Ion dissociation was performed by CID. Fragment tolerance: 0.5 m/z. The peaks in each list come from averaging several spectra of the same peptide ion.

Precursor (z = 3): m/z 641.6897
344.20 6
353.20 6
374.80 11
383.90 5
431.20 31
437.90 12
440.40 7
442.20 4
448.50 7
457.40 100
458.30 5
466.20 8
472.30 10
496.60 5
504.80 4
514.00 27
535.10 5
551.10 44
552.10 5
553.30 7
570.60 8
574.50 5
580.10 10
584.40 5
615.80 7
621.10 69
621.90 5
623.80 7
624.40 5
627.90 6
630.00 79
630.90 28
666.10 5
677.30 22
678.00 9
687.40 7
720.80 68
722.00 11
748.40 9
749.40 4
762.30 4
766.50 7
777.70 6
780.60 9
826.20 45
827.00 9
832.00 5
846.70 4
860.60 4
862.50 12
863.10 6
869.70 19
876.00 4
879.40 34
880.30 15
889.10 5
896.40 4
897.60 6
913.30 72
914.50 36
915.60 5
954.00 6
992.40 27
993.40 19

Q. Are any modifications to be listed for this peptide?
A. Negative.

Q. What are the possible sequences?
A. QGSPLSLTLIPESKPGNGK, probability 0.99

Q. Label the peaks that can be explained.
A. [(457.40, "y(9)++"), (466.20, "b(5)-NH3"), (472.30, "y(5)"), (514.00, "y(10)++"), (551.10, "y(16)+++"), (570.60, "y(11)++"), (580.10, "y(17)+++"), (621.10, "y(12)++"), (677.30, "y(13)++"), (720.80, "y(14)++"), (826.20, "y(16)++"), (869.70, "y(17)++"), (913.30, "y(9)"), (992.40, "b(10)-H2O"), (993.40, "b(10)-H2O M+1")]

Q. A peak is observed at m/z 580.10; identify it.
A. m/z 580.10 is y(17)+++: the last 17 residues (SPLSLTLIPESKPGNGK), charge 3+.